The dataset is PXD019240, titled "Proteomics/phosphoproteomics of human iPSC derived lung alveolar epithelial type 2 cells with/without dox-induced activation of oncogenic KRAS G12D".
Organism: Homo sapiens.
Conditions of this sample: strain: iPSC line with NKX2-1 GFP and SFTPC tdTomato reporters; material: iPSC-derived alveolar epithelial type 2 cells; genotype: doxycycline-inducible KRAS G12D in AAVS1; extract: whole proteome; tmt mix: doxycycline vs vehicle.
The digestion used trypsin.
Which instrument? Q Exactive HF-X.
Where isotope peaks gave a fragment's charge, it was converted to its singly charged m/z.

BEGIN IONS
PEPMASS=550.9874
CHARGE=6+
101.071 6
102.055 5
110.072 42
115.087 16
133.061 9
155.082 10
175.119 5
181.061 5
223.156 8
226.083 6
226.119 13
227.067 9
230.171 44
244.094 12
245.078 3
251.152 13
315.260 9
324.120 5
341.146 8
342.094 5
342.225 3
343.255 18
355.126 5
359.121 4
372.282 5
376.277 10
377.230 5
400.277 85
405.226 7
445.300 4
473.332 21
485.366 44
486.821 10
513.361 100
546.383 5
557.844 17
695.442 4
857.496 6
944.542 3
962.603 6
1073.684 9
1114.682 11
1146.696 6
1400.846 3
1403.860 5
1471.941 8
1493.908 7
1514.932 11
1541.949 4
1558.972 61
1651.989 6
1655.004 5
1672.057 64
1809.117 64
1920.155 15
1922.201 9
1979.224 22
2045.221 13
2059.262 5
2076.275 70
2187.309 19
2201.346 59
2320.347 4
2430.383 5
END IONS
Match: [TMT6plex]-LGLPQDQDEPGLHLSK[TMT6plex]PTSSIRPK[TMT6plex]
ID confidence: 99%
Next best: none found
Formula: C138[13C]12H249N36[15N]3O43; Mass error: -0.1 ppm; Protein match: Specifically androgen-regulated gene protein (SARG, Q9BW04); Precursor neutral mass: 3299.881 Da; Order not shown by the fragments: P4-Q7, D8-E9, P17-R22
Peak annotations: imm Q (101.071), imm E (102.055), imm H (110.072), int PG (155.082), int LH-CO (223.156), int PQ (226.119), int DE-H2O (227.067), intact tag (230.171), int QD (244.094), int DE (245.078), int LH (251.152), a1 (315.260), int PQD (341.146), b1 (343.255), int DQD (359.121), a2 (372.282), y1 (376.277), b2 (400.277), int PGLH (405.226), int SK[TMT6plex] (445.300), y2 (473.332), a3 (485.366), b3 (513.361), y8^2 (557.844), int HLSK[TMT6plex] (695.442), y8 (1114.682), y9 (1471.941), y10-NH3 (1541.949), y10 (1558.972), y11 (1672.057), y12 (1809.117), y13 (1922.201), y14 (1979.224), y15-NH3 (2059.262), y15 (2076.275), y16-H2O (2187.309), y17 (2320.347), y18-H2O (2430.383)